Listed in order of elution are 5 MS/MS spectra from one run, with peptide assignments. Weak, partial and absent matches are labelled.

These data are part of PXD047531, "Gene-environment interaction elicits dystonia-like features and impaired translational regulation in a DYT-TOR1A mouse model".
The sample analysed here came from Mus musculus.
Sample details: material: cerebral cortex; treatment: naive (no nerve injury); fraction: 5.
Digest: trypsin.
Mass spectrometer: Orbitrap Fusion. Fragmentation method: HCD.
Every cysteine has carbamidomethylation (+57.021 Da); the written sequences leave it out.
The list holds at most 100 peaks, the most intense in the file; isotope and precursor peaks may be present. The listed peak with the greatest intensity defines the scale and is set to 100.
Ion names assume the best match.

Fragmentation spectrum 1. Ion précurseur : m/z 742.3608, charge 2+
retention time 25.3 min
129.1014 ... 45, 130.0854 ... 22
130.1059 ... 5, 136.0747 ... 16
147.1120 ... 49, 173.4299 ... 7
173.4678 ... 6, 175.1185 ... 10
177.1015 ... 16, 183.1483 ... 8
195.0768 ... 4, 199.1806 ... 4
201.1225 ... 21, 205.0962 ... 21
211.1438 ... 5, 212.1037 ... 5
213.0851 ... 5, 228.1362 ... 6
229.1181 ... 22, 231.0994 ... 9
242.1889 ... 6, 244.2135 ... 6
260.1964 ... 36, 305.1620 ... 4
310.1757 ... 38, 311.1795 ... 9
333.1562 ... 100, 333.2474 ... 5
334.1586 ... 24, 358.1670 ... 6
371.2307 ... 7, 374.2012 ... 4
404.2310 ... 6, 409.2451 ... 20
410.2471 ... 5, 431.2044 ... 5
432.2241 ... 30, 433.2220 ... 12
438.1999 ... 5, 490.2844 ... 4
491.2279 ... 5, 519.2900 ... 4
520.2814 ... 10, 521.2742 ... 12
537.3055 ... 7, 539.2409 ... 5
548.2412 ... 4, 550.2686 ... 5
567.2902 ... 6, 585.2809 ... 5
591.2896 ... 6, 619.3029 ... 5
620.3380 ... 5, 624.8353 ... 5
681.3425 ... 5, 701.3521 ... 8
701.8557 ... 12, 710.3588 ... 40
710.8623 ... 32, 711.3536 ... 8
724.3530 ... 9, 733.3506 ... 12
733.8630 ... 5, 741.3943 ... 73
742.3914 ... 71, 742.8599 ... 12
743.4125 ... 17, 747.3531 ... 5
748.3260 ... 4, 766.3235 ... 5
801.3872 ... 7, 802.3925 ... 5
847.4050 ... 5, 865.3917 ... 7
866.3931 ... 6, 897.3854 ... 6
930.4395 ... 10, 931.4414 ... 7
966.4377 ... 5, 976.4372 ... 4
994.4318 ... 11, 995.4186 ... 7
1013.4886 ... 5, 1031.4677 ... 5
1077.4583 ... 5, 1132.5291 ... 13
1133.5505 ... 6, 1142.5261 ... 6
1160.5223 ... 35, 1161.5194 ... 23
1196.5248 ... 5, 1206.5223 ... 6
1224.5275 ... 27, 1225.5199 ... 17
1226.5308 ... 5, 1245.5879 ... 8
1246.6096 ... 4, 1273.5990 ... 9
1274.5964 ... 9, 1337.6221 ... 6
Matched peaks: 147.1120 y1 | 129.1014 y1-H2O | 710.3588 prec-CH4SO++ | 260.1964 y2 | 1160.5223 b9-CH4SO | 710.8623 prec-CH4SO++ M+1 | 1224.5275 b9 | 1161.5194 b9-CH4SO M+1 | 130.0854 y1-NH3 | 136.0747 Imm-Y | 433.2220 y7++ | 733.3506 prec-H2O++ | 994.4318 b7 | 930.4395 b7-CH4SO | 801.3872 b6-CH4SO | 865.3917 b6 | 931.4414 b7-CH4SO M+1 | 371.2307 y3-H2O | 242.1889 y2-H2O | 1337.6221 b10 | 1206.5223 b9-H2O | 866.3931 b6 M+1 | 966.4377 a7 | 802.3925 b6-CH4SO M+1 | 1196.5248 a9 | 539.2409 b8-H2O++ | 1077.4583 b8-H2O | 491.2279 b3 | 130.1059 y1-H2O M+1 | 766.3235 b5 | 548.2412 b8++ | 976.4372 b7-H2O | 490.2844 y4
Putative IDs:
  (ac)-EYRQM(ox)VETELK | toss-up
Measured neutral mass: 1482.707 Da

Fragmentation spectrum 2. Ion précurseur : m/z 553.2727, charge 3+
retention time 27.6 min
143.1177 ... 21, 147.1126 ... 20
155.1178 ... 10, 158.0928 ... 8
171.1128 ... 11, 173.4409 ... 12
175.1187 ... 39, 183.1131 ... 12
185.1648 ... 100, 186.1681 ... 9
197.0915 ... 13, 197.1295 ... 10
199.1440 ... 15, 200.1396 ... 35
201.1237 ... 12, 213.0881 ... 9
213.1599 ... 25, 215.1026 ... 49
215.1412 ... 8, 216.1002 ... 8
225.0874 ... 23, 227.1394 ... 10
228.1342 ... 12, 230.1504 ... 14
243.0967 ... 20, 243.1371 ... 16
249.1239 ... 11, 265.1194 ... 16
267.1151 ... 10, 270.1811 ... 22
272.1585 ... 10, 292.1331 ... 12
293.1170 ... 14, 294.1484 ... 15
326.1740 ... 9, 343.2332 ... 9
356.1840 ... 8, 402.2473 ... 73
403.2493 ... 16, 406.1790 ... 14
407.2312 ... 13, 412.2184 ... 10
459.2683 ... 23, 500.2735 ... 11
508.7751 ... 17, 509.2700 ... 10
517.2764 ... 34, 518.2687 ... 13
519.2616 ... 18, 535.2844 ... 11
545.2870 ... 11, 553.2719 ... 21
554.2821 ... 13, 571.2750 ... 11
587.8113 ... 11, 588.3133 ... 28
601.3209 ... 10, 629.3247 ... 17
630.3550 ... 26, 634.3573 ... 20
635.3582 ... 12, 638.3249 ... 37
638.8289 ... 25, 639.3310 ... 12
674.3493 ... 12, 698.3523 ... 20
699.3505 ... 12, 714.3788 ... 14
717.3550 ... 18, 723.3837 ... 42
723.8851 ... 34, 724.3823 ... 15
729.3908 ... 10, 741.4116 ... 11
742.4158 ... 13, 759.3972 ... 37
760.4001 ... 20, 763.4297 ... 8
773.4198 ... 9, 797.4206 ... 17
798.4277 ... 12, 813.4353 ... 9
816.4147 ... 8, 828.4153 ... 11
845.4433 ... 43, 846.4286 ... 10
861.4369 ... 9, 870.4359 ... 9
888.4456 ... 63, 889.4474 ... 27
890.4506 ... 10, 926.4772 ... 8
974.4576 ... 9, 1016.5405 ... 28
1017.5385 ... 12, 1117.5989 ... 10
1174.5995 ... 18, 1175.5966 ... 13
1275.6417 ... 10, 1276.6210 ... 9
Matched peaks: 402.2473 y3 | 175.1187 y1 | 588.3133 y5 | 459.2683 y4 | 553.2719 prec+++ | 717.3550 y6 | 403.2493 y3 M+1 | 199.1440 a2 | 571.2750 b5 | 227.1394 b2 | 974.4576 y8 | 356.1840 b3 | 158.0928 y1-NH3
Putative IDs:
  (ac)-AIEQSIEQEEGLNR | toss-up
Measured neutral mass: 1656.796 Da

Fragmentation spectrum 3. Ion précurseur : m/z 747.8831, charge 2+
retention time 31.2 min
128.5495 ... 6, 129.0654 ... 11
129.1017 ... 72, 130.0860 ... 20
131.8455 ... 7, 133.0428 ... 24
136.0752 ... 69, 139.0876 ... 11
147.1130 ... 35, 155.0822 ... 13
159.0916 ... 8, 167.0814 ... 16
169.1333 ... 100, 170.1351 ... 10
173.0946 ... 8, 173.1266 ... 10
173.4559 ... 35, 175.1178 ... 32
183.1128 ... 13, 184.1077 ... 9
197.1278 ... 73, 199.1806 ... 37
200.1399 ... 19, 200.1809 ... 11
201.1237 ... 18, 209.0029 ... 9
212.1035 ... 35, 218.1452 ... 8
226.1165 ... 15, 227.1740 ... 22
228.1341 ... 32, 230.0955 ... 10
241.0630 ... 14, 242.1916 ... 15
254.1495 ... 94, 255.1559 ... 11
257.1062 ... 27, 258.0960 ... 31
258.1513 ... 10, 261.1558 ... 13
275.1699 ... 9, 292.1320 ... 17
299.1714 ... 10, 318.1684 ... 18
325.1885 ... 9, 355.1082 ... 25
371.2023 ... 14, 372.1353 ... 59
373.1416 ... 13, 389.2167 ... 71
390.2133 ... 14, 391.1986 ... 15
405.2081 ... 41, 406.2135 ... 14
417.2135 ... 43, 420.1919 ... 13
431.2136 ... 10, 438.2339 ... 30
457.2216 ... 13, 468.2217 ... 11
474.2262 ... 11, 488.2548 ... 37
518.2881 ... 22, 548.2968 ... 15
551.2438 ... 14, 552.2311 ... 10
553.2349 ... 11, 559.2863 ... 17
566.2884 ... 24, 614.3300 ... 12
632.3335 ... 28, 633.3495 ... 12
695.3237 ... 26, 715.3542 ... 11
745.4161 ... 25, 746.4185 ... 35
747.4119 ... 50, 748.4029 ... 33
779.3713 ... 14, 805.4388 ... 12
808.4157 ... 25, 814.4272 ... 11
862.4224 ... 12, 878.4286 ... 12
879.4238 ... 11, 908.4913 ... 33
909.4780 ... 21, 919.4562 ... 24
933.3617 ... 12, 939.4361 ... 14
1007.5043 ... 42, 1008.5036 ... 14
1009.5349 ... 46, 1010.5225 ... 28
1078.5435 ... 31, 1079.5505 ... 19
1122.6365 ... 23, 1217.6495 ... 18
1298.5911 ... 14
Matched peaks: 169.1333 a2 | 254.1495 b3 | 197.1278 b2 | 129.1017 y1-H2O | 389.2167 a4 | 136.0752 Imm-Y | 417.2135 b4 | 1007.5043 y8 | 488.2548 b5 | 147.1130 y1 | 1078.5435 y9 | 438.2339 y3 | 695.3237 y5 | 808.4157 y6 | 566.2884 y4 | 919.4562 y7-NH3 | 130.0860 y1-NH3 | 1079.5505 y9 M+1 | 559.2863 b6 | 1008.5036 y8 M+1 | 255.1559 b3 M+1 | 170.1351 a2 M+1 | 275.1699 y2
Putative IDs:
  (+26)-VAGYAAQLEQYQK | very likely
Mass error: +0.1 ppm
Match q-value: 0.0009
Measured neutral mass: 1493.752 Da

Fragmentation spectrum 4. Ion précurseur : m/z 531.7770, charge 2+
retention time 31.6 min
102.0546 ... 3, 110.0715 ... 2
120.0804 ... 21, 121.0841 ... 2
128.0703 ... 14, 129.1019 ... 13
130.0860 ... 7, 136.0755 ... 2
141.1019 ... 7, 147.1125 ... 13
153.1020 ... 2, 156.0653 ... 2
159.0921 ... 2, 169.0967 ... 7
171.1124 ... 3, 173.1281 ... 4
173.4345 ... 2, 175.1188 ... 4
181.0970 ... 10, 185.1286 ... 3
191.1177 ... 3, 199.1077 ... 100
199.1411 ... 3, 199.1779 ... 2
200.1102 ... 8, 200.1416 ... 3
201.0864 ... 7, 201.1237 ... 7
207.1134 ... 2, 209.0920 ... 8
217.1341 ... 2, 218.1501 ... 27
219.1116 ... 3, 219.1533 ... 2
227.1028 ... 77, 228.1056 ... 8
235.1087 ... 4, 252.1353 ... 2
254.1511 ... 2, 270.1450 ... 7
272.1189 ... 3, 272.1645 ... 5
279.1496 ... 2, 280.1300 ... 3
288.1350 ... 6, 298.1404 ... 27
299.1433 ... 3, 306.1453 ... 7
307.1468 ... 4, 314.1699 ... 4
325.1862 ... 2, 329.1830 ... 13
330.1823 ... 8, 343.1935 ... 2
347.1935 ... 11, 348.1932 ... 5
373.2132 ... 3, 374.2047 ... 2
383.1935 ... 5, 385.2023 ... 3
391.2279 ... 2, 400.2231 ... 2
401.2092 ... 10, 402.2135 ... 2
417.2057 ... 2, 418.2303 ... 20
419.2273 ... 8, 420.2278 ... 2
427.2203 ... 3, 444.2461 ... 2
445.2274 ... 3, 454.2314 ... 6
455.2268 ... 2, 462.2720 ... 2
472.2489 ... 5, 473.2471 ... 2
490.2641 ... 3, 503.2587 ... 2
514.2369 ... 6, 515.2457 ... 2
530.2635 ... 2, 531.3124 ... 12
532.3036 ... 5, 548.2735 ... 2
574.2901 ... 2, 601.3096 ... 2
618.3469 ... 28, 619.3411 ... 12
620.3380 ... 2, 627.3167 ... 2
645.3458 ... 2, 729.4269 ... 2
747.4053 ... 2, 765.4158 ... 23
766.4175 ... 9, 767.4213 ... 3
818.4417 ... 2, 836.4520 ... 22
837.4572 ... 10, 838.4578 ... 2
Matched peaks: 199.1077 a2 | 227.1028 b2 | 618.3469 y6 | 298.1404 b3 | 218.1501 y2 | 765.4158 y7 | 836.4520 y8 | 120.0804 Imm-F | 418.2303 y4 | 128.0703 a1 | 329.1830 y3-H2O | 129.1019 y1-H2O | 147.1125 y1 | 347.1935 y3 | 837.4572 y8 M+1 | 766.4175 y7 M+1 | 200.1102 a2 M+1 | 330.1823 internal FSL-H2O | 209.0920 b2-H2O | 228.1056 b2 M+1 | 419.2273 internal AFSL | 201.1237 y2-NH3 | 306.1453 internal AFS | 270.1450 a3 | 130.0860 y1-NH3 | 201.0864 internal AE | 288.1350 internal AFS-H2O | 348.1932 internal FSL | 235.1087 internal FS | 314.1699 internal LAE | 200.1416 y2-H2O | 102.0546 Imm-E | 299.1433 b3 M+1 | 219.1116 internal AF | 191.1177 internal AF-CO | 185.1286 internal LA | 280.1300 b3-H2O | 767.4213 y7 M+2 | 207.1134 internal FS-CO | 838.4578 y8 M+2 | 219.1533 y2 M+1 | 627.3167 b6-H2O | 156.0653 b1 | 374.2047 y7-H2O++ | 747.4053 y7-H2O | 121.0841 Imm-F M+1 | 420.2278 internal AFSL M+1 | 400.2231 y4-H2O | 818.4417 y8-H2O
Putative IDs:
  (+26)-EAAFSLAEAK | very likely
Mass error: +0.1 ppm
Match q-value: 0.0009
Measured neutral mass: 1061.539 Da

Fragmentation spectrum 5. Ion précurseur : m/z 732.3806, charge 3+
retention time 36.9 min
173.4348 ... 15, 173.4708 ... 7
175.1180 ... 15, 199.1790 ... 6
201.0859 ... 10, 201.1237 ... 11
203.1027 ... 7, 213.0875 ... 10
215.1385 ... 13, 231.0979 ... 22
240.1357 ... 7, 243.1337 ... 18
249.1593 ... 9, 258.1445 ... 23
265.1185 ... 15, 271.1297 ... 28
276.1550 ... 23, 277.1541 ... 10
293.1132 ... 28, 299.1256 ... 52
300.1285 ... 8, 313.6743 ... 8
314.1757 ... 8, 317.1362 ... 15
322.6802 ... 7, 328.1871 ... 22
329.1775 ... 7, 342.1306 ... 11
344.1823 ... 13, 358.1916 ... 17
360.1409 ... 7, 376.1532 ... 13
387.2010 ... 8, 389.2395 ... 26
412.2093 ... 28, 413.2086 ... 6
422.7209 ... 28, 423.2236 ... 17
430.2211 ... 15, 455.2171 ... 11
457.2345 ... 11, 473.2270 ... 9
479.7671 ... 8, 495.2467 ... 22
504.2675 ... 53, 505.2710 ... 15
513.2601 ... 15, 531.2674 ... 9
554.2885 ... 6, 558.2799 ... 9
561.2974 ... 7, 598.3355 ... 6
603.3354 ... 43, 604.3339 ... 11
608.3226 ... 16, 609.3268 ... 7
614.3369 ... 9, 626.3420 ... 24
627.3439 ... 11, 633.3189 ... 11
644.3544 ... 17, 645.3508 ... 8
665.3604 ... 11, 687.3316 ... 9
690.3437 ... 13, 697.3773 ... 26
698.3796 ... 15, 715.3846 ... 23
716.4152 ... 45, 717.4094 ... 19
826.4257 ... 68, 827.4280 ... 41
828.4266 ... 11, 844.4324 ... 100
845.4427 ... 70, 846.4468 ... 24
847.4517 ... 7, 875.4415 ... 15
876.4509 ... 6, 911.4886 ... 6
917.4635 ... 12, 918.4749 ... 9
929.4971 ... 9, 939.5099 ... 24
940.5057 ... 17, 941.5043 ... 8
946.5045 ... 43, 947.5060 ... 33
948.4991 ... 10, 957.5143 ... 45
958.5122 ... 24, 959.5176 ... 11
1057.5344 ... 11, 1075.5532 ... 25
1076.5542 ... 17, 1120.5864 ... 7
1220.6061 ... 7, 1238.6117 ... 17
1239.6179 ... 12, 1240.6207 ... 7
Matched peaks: 844.4324 b7 | 845.4427 b7 M+1 | 826.4257 b7-H2O | 504.2675 y4 | 299.1256 b2-H2O | 716.4152 y6 | 957.5143 b8 | 603.3354 y5 | 946.5045 y8 | 827.4280 b7-H2O M+1 | 947.5060 y8 M+1 | 412.2093 b3-H2O | 293.1132 internal YE | 422.7209 b7++ | 697.3773 b6-H2O | 389.2395 y3 | 1075.5532 y9 | 939.5099 b8-H2O | 846.4468 b7 M+2 | 958.5122 b8 M+1 | 626.3420 b5-H2O | 276.1550 y2 | 258.1445 y2-H2O | 715.3846 b6 | 328.1871 internal LVD | 231.0979 internal ET | 243.1337 internal EI | 423.2236 b7++ M+1 | 644.3544 b5 | 1238.6117 y10 | 940.5057 b8-H2O M+1 | 1076.5542 y9 M+1 | 358.1916 b6++ | 317.1362 b2 | 265.1185 internal YE-CO | 505.2710 y4 M+1 | 698.3796 b6-H2O M+1 | 513.2601 b4-H2O | 430.2211 b3 | 344.1823 internal TEL | 215.1385 internal IT | 1239.6179 y10 M+1 | 959.5176 b8 M+2 | 1057.5344 y9-H2O | 627.3439 b5-H2O M+1 | 604.3339 y5 M+1 | 342.1306 internal ETE-H2O | 828.4266 b7-H2O M+2 | 277.1541 internal IY | 213.0875 internal ET-H2O | 201.0859 internal AE | 929.4971 y8-NH3 | 531.2674 b4 | 473.2270 internal ETEL | 249.1593 internal IY-CO | 941.5043 b8-H2O M+2 | 300.1285 b2-H2O M+1 | 313.6743 b5-H2O++ | 1120.5864 b9 | 1240.6207 y10 M+2 | 203.1027 internal ET-CO | 360.1409 internal ETE | 1220.6061 y10-H2O | 322.6802 b5++ | 847.4517 b7 M+3 | 413.2086 b3-H2O M+1
Putative IDs:
  (ac)-HHITIAEIYETELVDIEK | very likely
Mass error: +1.9 ppm
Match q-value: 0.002
Measured neutral mass: 2194.120 Da